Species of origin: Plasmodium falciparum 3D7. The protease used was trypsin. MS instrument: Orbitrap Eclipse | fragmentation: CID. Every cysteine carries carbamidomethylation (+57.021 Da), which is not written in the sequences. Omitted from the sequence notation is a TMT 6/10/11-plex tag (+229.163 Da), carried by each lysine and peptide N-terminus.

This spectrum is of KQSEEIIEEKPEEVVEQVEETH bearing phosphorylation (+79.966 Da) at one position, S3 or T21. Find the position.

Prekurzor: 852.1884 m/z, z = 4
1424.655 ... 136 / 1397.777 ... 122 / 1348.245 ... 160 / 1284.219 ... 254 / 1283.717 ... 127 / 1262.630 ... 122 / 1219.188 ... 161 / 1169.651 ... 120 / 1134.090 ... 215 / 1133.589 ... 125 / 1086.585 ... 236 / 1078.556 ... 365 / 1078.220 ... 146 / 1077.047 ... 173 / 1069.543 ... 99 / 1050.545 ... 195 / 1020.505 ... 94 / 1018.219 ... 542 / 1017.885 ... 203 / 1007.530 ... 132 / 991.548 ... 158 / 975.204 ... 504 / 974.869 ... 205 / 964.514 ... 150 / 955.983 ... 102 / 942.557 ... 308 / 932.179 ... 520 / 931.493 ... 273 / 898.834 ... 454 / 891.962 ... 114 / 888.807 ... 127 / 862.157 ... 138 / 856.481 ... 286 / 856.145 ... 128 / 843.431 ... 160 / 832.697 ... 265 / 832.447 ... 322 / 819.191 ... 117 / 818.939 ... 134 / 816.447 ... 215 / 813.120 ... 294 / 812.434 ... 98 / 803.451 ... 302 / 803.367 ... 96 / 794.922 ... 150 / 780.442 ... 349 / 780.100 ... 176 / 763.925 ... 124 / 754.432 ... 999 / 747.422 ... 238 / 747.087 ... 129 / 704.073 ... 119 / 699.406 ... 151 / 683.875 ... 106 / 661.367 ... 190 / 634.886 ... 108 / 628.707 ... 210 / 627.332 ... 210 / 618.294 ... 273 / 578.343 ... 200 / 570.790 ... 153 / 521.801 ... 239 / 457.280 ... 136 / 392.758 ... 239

S3 fits b6++ at 627.332, b17+++ at 931.493 and b20+++ at 1050.545; the alternative, T21, fails to. The site is S3: KQS[Phospho]EEIIEEKPEEVVEQVEETH.

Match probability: 99%
Labelled peaks:
mz,ion
942.557,b10-H3PO4++
931.493,b17+++
1284.219,b16-H3PO4++ iso1
392.758,b3-H3PO4++
521.801,b5-H3PO4++
1134.090,y17++ iso1
627.332,b6++
578.343,b6-H3PO4++
1050.545,b20+++
661.367,b10+++
1077.047,y16++
1219.188,b15-H3PO4++
991.548,b10++
570.790,b5++
699.406,b8-H3PO4++
964.514,b18+++
1424.655,y12
457.280,b4-H3PO4++
1007.530,b19+++
888.807,b16+++
1283.717,b16-H3PO4++
1133.589,y17++
763.925,b9-H3PO4++
1262.630,y19++
634.886,b7-H3PO4++
683.875,b7++
955.983,y14++
1020.505,y15++